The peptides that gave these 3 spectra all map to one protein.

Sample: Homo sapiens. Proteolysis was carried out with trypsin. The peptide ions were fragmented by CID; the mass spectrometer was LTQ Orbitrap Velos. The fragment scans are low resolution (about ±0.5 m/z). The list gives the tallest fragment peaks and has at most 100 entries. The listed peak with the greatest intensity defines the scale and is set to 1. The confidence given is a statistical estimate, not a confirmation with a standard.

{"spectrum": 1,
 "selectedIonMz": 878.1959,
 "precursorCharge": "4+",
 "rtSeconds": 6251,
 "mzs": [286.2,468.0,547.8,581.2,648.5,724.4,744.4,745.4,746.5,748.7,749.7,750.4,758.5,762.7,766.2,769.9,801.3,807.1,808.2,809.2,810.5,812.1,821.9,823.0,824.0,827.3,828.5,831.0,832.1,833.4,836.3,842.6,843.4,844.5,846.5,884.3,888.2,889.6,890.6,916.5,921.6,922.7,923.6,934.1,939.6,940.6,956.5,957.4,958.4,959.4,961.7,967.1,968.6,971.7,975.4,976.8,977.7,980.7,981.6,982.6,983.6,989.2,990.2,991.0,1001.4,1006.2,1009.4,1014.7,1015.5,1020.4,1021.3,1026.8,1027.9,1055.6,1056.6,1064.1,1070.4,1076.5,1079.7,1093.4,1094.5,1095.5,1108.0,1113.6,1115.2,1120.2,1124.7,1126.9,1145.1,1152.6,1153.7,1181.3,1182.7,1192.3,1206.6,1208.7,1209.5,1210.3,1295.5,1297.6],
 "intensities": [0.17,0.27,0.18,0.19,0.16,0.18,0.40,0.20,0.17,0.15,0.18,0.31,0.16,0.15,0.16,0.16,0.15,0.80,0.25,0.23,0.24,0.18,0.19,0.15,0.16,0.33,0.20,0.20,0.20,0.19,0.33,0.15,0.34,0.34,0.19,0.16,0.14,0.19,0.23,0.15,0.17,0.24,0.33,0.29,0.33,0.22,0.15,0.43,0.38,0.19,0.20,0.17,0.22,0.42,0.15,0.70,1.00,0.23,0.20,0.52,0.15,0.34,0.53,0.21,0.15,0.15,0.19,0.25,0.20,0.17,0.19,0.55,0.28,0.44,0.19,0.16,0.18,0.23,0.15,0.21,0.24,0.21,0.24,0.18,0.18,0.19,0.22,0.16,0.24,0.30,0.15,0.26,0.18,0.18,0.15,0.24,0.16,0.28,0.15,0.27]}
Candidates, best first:
1) GIDFK(+4.03)EDGNILGHK(+4.03)LEYNYNSHNVYIMADK(+4.03), probability 0.99
Marked peaks:
b3	286.2
y4	468.0
y5	581.2
y6	744.4
y6 13C	745.4
y7	843.4
b16++	888.2
y24+++	939.6
y8	957.4
y25+++	982.6
y16++	989.2
b18++ or y26+++	1026.8
y17++	1055.6
b10	1093.4
y9	1094.5
y19++	1152.6
b11	1206.6
b21++	1208.7
y11	1295.5

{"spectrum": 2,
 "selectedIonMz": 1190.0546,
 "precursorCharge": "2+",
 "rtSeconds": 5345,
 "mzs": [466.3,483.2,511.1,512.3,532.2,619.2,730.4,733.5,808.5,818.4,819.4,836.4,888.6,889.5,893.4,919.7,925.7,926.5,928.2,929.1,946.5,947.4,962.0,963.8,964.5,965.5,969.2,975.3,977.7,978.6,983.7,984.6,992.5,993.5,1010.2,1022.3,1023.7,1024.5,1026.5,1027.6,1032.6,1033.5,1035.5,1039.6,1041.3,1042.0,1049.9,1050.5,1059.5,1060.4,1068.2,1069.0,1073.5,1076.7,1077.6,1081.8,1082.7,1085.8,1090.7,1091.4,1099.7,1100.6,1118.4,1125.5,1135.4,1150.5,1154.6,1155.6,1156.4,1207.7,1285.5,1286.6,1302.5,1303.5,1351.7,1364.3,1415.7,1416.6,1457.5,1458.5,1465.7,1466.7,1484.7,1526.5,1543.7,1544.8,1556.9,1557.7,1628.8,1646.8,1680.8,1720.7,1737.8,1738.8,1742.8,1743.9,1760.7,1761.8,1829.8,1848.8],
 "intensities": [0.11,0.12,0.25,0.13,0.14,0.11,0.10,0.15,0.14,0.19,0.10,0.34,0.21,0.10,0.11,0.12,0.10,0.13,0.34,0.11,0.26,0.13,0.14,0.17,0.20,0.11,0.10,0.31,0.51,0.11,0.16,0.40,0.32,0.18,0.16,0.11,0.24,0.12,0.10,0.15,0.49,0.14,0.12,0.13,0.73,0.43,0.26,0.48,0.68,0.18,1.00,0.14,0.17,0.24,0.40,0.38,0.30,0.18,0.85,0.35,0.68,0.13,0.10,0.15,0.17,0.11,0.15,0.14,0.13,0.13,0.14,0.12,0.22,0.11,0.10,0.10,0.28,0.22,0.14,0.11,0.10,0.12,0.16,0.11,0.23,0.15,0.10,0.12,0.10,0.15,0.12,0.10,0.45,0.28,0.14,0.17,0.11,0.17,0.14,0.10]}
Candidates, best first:
1) EDGNILGHKLEYNYNSHNVY, probability 0.99
Marked peaks:
b5-H2O	511.1
y4	532.2
y5	619.2
a8	808.5
b8-H2O	818.4
b8	836.4
b9-H2O	946.5
b9	964.5
b9 13C	965.5
y17++	1039.6
b10-H2O	1059.5
b10-H2O 13C	1060.4
y18++	1068.2
b10	1077.6
b19++	1099.7
y19++	1125.5
y10-NH3	1285.5
y10-NH3 13C	1286.6
y10	1302.5
y10 13C	1303.5
b12-H2O	1351.7
y11	1415.7
y11 13C	1416.6
b13-H2O	1465.7
b13-NH3	1466.7
y12	1543.7
y12 13C	1544.8
b14-H2O	1628.8
b14	1646.8
y13	1680.8
y14-NH3	1720.7
y14	1737.8
y14 13C	1738.8
b15-H2O	1742.8
b15	1760.7
b16-H2O	1829.8

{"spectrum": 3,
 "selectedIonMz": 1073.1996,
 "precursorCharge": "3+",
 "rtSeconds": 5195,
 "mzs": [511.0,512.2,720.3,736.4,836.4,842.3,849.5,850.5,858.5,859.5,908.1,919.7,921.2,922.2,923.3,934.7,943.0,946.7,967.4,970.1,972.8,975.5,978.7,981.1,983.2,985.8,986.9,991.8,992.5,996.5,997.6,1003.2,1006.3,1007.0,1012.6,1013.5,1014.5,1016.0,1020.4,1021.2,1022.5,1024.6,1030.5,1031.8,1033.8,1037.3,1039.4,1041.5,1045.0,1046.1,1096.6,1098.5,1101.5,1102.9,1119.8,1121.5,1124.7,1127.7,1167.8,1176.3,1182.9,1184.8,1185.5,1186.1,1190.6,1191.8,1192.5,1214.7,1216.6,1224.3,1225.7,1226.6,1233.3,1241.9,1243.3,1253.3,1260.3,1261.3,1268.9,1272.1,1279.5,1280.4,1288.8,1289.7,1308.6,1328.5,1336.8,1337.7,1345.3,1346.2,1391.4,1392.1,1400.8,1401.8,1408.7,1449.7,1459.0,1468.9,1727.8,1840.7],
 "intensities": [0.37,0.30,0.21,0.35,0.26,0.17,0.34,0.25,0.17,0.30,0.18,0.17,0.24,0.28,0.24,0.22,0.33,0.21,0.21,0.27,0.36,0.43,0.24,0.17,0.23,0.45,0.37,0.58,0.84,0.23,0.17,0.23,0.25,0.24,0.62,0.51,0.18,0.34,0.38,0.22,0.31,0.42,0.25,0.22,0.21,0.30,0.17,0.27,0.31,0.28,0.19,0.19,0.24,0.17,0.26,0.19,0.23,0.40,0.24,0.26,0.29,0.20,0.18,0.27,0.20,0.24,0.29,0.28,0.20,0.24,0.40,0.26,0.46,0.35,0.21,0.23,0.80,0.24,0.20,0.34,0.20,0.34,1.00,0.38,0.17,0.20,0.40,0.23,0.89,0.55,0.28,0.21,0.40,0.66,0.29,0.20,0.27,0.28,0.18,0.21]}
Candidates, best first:
1) EDGNILGHK(+8.01)LEYNYNSHNVYIMADK(+8.01)QK(+8.01), probability 0.99
Marked peaks:
y6	736.4
b8	836.4
y7	849.5
b16-H2O++	919.7
y15++	921.2
y8	1012.6
y26+++	1030.5
b18-H2O++	1045.0
y19++	1191.8
b11	1214.7
y10	1225.7
y10 13C	1226.6
b21++	1241.9
y20++	1260.3
y21++	1288.8
y22++	1345.3
b24-H2O++	1391.4
y23++	1401.8
y12	1449.7
y24++	1459.0

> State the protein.
Green fluorescent protein (GFP, P42212, Aequorea victoria).

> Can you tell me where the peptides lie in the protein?
GIDFKEDGNILGHKLEYNYNSHNVYIMADK (127-156), EDGNILGHKLEYNYNSHNVY (132-151), EDGNILGHKLEYNYNSHNVYIMADKQK (132-158).

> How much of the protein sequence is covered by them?
Out of 238 residues, 32; that is 13%.